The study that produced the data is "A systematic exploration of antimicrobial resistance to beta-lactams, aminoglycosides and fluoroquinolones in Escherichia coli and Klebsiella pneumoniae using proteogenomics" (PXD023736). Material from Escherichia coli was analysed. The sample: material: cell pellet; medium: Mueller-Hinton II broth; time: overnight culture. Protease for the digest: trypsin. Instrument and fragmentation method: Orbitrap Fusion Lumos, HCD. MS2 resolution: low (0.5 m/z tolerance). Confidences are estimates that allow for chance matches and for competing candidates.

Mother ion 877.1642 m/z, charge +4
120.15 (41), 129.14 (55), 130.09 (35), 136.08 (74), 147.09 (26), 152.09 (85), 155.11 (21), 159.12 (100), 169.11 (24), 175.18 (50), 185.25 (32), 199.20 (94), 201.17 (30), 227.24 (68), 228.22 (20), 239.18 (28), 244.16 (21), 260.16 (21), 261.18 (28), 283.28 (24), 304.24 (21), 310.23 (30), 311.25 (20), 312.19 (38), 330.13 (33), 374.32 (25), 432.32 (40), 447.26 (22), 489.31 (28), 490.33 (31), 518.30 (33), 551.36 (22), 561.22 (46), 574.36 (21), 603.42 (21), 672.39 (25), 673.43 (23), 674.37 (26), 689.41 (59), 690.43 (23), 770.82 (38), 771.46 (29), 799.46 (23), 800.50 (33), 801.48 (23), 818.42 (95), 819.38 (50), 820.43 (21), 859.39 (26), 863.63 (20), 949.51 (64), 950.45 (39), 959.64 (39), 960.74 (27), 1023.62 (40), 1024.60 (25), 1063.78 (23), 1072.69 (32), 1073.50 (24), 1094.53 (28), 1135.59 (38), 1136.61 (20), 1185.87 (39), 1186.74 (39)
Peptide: ILFYTGVNHKIGEVHDGAATMDWMEQEQER with an M+1 precursor
Assignment confidence: fairly high, 85%
Other possibilities: another sequence or form - very low, 15%
PTMs: none; Protein match: Elongation factor G (fusA, P0A6N0); Organism: Escherichia coli; Observed mass: 3504.628 Da (M+1 peak); Order not shown by the fragments: Y4-D22
Assignments:
mz,ion
120.15,immonium F
136.08,immonium Y
159.12,immonium W
175.18,y1
199.20,a2
227.24,b2
304.24,y2
374.32,b3
432.32,y3
561.22,y4
672.39,y5-NH3 or b12++
689.41,y5
690.43,y5 13C
818.42,y6
819.38,y6 13C
949.51,y7
950.45,y7 13C
1135.59,y8
1136.61,y8 13C
1185.87,b22++